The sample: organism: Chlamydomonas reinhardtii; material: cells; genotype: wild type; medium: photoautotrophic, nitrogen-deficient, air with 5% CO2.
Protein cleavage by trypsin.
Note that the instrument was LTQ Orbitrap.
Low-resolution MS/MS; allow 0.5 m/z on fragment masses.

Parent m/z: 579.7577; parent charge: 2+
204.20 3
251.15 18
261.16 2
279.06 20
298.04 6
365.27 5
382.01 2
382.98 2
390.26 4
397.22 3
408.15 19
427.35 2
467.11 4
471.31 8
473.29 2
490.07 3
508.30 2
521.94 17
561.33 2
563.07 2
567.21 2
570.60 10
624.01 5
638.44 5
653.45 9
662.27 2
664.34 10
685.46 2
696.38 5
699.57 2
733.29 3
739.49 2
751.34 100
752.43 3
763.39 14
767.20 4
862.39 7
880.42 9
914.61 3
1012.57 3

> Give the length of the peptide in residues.
10 residues.

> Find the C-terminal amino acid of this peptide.
K, lysine.

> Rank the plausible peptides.
DYEPGS[+79.9663]ILGK, probability 0.99

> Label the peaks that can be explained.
[(204.20, "y2"), (251.15, "a2"), (261.16, "b2-H2O"), (279.06, "b2"), (390.26, "b3-H2O"), (408.15, "b3"), (473.29, "y9-H3PO4++"), (570.60, "parent-H2O++"), (653.45, "y7-H3PO4"), (733.29, "y7-H2O"), (751.34, "y7"), (752.43, "y7 isotope"), (862.39, "y8-H2O"), (880.42, "y8")]

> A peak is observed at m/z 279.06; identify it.
What appears at m/z 279.06 is b2, namely the first 2 residues (DY), charge 1+.

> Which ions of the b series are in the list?
b2 and b3.

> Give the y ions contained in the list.
y2, y7 and y8.

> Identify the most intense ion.
The peak at m/z 751.34 comes from y7, that is, the last 7 residues (PGSILGK), charge 1+.